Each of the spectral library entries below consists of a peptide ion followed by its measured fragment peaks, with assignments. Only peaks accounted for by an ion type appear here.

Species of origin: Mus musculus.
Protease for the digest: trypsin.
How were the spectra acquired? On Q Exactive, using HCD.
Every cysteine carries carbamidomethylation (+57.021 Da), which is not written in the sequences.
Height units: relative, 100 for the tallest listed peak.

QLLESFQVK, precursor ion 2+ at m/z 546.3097
84.045	10	imm(E-H2O)
84.081	10	imm(K-NH3)
86.097	100	imm(L/I)
101.071	12	a1
102.055	6	imm(E)
120.081	25	imm(F)
129.102	12	y1-H2O
130.086	9	y1-NH3
147.113	20	y1
214.155	20	a2
215.139	8	internal LE-CO
224.139	12	b2-H2O
225.123	5	b2-NH3
242.150	10	b2
243.133	10	internal LE
246.181	9	y2
276.133	4	internal FQ
337.223	3	b3-H2O
338.207	6	b3-NH3
357.213	3	y3-NH3
363.165	5	internal SFQ
374.240	4	y3
521.306	5	y4
537.302	24	precursor-H2O++
608.340	21	y5
719.373	5	y6-H2O
737.384	19	y6
828.420	4	b7-H2O
850.464	15	y7
Reliability: 99%